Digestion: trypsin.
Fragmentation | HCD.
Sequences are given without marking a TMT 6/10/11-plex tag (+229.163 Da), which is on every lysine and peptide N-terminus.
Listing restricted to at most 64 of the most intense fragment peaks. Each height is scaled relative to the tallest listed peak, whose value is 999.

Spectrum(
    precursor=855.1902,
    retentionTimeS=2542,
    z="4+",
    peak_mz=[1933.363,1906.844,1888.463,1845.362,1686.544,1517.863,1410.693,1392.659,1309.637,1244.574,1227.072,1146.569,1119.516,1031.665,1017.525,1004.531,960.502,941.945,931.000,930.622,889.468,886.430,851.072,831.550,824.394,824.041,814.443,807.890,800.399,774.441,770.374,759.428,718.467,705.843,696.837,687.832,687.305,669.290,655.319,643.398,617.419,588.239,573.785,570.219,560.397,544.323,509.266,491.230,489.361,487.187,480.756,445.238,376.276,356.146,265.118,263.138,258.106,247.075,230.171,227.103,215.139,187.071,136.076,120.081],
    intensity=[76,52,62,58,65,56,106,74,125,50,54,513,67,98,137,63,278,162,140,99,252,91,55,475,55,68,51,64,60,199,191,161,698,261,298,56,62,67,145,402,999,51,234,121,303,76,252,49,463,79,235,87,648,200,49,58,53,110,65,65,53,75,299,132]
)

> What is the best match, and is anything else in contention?
- ASVGVMDAGEYTFGTGQPEEMTVITGALK - 0.99

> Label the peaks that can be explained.
617.42 = y4, 718.47 = y5, 376.28 = y1, 1146.57 = b10, 831.55 = y6, 489.36 = y2, 643.40 = b5, 560.40 = y3, 136.08 = imm(Y), 960.50 = b8, 889.47 = b7, 356.15 = internal PEE, 774.44 = b6, 759.43 = y12++, 931.00 = y16++, 1017.53 = b9, 120.08 = imm(F), 1309.64 = b11, 247.08 = internal MD, 1410.69 = b12, 930.62 = y7, 1031.67 = y8, 487.19 = internal PEEM, 544.32 = b4, 187.07 = internal DA, 1392.66 = b12-H2O, 230.17 = intact tag, 227.10 = internal PE, 1004.53 = y17++, 687.31 = internal PEEMTV, 1517.86 = y12, 215.14 = internal IT, 814.44 = y13-H2O++, 265.12 = internal YT

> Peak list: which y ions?
y1, y2, y3, y4, y5, y6, y7, y8, y12, y16 and y17.